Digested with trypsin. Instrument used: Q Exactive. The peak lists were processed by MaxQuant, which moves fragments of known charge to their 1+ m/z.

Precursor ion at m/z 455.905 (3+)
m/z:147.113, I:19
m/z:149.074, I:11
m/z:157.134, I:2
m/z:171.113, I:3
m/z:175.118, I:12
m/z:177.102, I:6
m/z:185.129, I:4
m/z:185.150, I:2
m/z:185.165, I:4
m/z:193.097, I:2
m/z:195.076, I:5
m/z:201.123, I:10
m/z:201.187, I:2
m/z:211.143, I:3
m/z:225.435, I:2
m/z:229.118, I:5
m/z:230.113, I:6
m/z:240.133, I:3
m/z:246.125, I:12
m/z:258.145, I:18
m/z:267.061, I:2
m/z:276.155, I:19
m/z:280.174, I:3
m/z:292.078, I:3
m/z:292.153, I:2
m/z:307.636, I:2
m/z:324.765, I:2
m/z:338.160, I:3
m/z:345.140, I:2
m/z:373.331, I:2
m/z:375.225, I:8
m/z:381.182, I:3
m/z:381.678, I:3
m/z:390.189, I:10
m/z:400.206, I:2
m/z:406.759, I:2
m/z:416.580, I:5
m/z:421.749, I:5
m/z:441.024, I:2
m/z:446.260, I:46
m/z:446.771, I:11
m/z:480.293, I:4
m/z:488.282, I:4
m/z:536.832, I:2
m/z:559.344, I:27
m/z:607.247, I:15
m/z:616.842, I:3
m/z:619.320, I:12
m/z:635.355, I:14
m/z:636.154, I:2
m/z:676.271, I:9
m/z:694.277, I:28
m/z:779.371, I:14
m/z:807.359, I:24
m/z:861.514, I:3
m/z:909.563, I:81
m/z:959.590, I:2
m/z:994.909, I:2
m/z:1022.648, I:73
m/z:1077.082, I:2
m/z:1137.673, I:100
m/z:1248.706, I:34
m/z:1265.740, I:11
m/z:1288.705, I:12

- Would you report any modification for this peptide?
  None to report.

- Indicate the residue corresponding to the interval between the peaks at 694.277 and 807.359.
  The difference is 113.082, which corresponds to leucine or isoleucine (L/I), residue mass 113.084.

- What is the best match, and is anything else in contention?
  {"GYRDDSLLAVEK": "confident, 99%"}

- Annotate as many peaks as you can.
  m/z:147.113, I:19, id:y1
m/z:149.074, I:11, id:n/a
m/z:157.134, I:2, id:n/a
m/z:171.113, I:3, id:n/a
m/z:175.118, I:12, id:n/a
m/z:177.102, I:6, id:n/a
m/z:185.129, I:4, id:n/a
m/z:185.150, I:2, id:n/a
m/z:185.165, I:4, id:n/a
m/z:193.097, I:2, id:a2
m/z:195.076, I:5, id:n/a
m/z:201.123, I:10, id:n/a
m/z:201.187, I:2, id:n/a
m/z:211.143, I:3, id:n/a
m/z:225.435, I:2, id:n/a
m/z:229.118, I:5, id:n/a
m/z:230.113, I:6, id:n/a
m/z:240.133, I:3, id:n/a
m/z:246.125, I:12, id:n/a
m/z:258.145, I:18, id:y2-H2O
m/z:267.061, I:2, id:n/a
m/z:276.155, I:19, id:y2
m/z:280.174, I:3, id:y5(2+)
m/z:292.078, I:3, id:n/a
m/z:292.153, I:2, id:n/a
m/z:307.636, I:2, id:n/a
m/z:324.765, I:2, id:n/a
m/z:338.160, I:3, id:n/a
m/z:345.140, I:2, id:n/a
m/z:373.331, I:2, id:n/a
m/z:375.225, I:8, id:y3
m/z:381.182, I:3, id:n/a
m/z:381.678, I:3, id:n/a
m/z:390.189, I:10, id:n/a
m/z:400.206, I:2, id:n/a
m/z:406.759, I:2, id:n/a
m/z:416.580, I:5, id:n/a
m/z:421.749, I:5, id:n/a
m/z:441.024, I:2, id:n/a
m/z:446.260, I:46, id:y4
m/z:446.771, I:11, id:n/a
m/z:480.293, I:4, id:n/a
m/z:488.282, I:4, id:n/a
m/z:536.832, I:2, id:n/a
m/z:559.344, I:27, id:y5
m/z:607.247, I:15, id:b5
m/z:616.842, I:3, id:n/a
m/z:619.320, I:12, id:n/a
m/z:635.355, I:14, id:n/a
m/z:636.154, I:2, id:n/a
m/z:676.271, I:9, id:b6-H2O
m/z:694.277, I:28, id:b6
m/z:779.371, I:14, id:a7
m/z:807.359, I:24, id:b7
m/z:861.514, I:3, id:n/a
m/z:909.563, I:81, id:n/a
m/z:959.590, I:2, id:n/a
m/z:994.909, I:2, id:n/a
m/z:1022.648, I:73, id:n/a
m/z:1077.082, I:2, id:n/a
m/z:1137.673, I:100, id:n/a
m/z:1248.706, I:34, id:n/a
m/z:1265.740, I:11, id:n/a
m/z:1288.705, I:12, id:n/a

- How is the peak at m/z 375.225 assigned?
  Ion y3 is the peak at m/z 375.225: the last 3 residues (VEK), charge 1+.

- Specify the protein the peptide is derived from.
  Cytoplasmic tRNA 2-thiolation protein 1 (tut-1, O76365), residues 101 to 112.